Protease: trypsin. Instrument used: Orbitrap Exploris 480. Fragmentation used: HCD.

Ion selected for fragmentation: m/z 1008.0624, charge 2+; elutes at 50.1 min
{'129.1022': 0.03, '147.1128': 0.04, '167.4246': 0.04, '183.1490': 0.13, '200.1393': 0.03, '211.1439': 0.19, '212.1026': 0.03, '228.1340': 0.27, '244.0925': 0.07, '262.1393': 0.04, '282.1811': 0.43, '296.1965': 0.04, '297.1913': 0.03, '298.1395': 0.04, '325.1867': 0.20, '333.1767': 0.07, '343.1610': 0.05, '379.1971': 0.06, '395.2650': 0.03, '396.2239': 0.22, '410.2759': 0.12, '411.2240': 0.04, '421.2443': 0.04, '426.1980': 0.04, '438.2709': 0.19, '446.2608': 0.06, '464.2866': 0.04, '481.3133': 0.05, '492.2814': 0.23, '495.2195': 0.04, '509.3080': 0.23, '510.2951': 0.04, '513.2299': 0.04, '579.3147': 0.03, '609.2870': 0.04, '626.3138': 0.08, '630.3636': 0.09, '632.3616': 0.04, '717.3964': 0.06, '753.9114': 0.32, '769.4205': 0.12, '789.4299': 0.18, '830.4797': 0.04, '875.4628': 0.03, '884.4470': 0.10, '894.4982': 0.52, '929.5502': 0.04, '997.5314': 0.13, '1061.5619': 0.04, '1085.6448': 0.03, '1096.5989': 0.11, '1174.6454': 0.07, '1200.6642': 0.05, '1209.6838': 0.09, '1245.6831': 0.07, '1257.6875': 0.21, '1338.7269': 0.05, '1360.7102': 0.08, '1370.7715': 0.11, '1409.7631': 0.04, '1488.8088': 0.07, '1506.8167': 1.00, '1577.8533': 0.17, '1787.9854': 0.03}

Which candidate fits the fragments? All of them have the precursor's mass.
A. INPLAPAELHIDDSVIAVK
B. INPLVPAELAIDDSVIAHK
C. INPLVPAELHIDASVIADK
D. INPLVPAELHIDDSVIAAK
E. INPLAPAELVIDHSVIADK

The answer is INPLAPAELVIDHSVIADK, option E.

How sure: high
Ions assigned: [(1506.8167, "y14"), (894.4982, "y17++"), (282.1811, "int. PLA"), (753.9114, "y14++"), (228.1340, "b2"), (492.2814, "b5-NH3"), (509.3080, "b5"), (396.2239, "int. NPLA"), (325.1867, "b3"), (211.1439, "int. PL"), (438.2709, "b4"), (789.4299, "y15++"), (1577.8533, "y15"), (997.5314, "y9"), (183.1490, "int. PL-CO"), (769.4205, "y7"), (410.2759, "a4"), (1096.5989, "y10"), (884.4470, "y8"), (1209.6838, "y11"), (333.1767, "y3"), (1488.8088, "y14-H2O"), (446.2608, "y4"), (1338.7269, "y12"), (481.3133, "a5"), (147.1128, "y1"), (421.2443, "b4-NH3"), (411.2240, "int. PAEL"), (632.3616, "y6"), (298.1395, "int. PAE"), (1409.7631, "y13"), (262.1393, "y2"), (510.2951, "int. PAELV"), (212.1026, "int. NP"), (1787.9854, "y17"), (200.1393, "a2"), (129.1022, "y1-H2O"), (297.1913, "a3"), (579.3147, "int. PLAPAE")]
Further peaks fit a co-eluting peptide: ENVTSIIGNGVVLSPAALMK (2+, m/z 1007.06): b2 244.0925, b3 343.1610, y6 630.3636, y7 717.3964, y8 830.4797, y9 929.5502, y11 1085.6448